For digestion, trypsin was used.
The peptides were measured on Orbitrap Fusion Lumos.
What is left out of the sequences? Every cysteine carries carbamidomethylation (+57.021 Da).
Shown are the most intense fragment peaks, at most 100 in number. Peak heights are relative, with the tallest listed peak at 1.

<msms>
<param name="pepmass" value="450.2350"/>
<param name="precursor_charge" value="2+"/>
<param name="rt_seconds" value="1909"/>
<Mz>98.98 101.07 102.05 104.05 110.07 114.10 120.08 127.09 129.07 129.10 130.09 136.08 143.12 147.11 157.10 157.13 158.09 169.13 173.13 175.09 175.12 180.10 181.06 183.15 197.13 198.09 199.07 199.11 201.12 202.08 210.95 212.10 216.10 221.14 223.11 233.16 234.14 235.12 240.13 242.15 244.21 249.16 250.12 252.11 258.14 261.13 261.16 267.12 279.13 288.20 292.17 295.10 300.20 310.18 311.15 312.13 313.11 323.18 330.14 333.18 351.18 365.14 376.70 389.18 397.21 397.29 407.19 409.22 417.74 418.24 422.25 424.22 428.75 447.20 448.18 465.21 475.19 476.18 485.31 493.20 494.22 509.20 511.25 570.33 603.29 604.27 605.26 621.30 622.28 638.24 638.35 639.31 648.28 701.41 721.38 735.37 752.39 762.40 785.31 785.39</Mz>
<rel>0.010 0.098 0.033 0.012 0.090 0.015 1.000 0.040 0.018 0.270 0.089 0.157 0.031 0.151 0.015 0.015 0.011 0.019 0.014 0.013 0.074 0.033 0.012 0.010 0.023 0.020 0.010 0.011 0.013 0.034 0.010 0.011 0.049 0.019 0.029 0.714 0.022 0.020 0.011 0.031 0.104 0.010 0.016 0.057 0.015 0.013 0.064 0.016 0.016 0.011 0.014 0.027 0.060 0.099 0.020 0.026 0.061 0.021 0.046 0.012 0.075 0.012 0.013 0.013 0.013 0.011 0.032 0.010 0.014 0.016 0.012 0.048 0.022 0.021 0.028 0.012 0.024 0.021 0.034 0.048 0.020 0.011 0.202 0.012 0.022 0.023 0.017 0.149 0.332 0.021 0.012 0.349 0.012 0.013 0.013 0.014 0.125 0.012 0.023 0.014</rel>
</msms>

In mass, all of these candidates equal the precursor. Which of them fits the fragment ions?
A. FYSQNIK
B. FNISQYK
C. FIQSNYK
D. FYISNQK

C; FIQSNYK. Tally of matched b and y ions: 3 for A, 5 for B, 8 for C and 5 for D.

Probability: 0.99
What each peak is: 101.07: imm Q, 120.08: imm F, 129.10: y(1)-H2O, 130.09: y(1)-NH3, 136.08: imm Y, 147.11: y(1), 198.09: int(QS-H2O), 202.08: int(SN), 216.10: int(QS), 233.16: a(2), 242.15: int(IQ), 261.16: b(2), 292.17: y(2)-H2O, 310.18: y(2), 311.15: y(5)-H2O^2, 312.13: int(QSN-H2O), 330.14: int(QSN), 365.14: int(SNY), 376.70: y(6)^2, 407.19: y(3)-NH3, 424.22: y(3), 493.20: int(QSNY), 494.22: y(4)-NH3, 511.25: y(4), 621.30: y(5)-H2O, 622.28: y(5)-NH3, 639.31: y(5), 735.37: y(6)-NH3, 752.39: y(6)